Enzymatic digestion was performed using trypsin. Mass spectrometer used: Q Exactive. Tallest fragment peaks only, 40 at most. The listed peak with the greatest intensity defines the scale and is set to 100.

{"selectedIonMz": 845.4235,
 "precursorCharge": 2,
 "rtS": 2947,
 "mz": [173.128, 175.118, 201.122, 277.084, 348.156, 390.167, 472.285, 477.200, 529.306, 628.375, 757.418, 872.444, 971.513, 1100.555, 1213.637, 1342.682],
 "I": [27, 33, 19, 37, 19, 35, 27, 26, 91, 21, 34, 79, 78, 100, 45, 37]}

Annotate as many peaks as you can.
y1 +R = 175.12, y4 +PSL = 472.29, y5 +G = 529.31, y6 +V = 628.38, y7 +E = 757.42, y8 +D = 872.44, y9 +V = 971.51, y10 +E = 1100.56, y11 +L = 1213.64, y12 +E = 1342.68, b2 +TV = 201.12, b3 +M[Oxidation] = 348.16, b4 +E = 477.20, a2 = 173.13, internal M[Oxidation]E = 277.08, internal M[Oxidation]EL = 390.17

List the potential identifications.
TVM[Oxidation]ELEVDEVGPSLR
ID confidence: 0.99
Runners-up: none

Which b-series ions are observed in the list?
b2, b3 and b4.